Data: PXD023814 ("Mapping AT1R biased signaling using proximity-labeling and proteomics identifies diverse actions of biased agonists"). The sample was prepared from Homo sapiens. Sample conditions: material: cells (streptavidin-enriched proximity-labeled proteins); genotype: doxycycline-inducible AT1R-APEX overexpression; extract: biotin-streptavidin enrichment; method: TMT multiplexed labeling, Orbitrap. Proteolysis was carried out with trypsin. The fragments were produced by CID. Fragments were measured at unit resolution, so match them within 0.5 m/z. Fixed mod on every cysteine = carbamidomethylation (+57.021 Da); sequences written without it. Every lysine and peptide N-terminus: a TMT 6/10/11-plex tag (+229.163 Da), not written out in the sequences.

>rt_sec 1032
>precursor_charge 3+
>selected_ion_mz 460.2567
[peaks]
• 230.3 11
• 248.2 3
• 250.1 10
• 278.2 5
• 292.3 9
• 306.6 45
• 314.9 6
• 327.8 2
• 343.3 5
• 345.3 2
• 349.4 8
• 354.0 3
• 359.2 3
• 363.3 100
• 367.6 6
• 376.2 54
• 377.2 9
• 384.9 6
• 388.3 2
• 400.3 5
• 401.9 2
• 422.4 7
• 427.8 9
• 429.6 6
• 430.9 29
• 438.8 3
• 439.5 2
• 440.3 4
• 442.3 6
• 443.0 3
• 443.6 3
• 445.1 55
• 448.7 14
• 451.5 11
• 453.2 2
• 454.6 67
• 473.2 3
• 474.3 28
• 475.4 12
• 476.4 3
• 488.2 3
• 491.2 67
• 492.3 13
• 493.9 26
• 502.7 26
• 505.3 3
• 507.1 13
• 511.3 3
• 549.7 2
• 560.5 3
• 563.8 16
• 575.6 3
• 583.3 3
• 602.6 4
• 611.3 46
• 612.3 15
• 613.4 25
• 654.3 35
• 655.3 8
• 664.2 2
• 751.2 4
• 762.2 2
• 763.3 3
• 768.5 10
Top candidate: IMHNYDK
Confidence: 99%
Next best: -
Modified residues: only the fixed ones
Theoretical neutral mass: 1377.7481 Da
Backbone bonds with an ion: 6 of 6
Protein: Phosphatidylinositol 3-kinase regulatory subunit alpha (PIK3R1, P27986)
Precursor neutral mass: 1377.748 Da
Residues the ladder does not order: none
Assignments: 306.6 is b3++, 343.3 is b1, 359.2 is y1-NH3, 363.3 is b4++, 376.2 is y1, 377.2 is y1 isotope, 445.1 is b5++, 453.2 is y5++, 473.2 is y2-H2O, 474.3 is b2, 475.4 is b2 isotope, 491.2 is y2, 492.3 is y2 isotope, 502.7 is b6++, 583.3 is a3, 611.3 is b3, 612.3 is b3 isotope, 654.3 is y3, 655.3 is y3 isotope, 768.5 is y4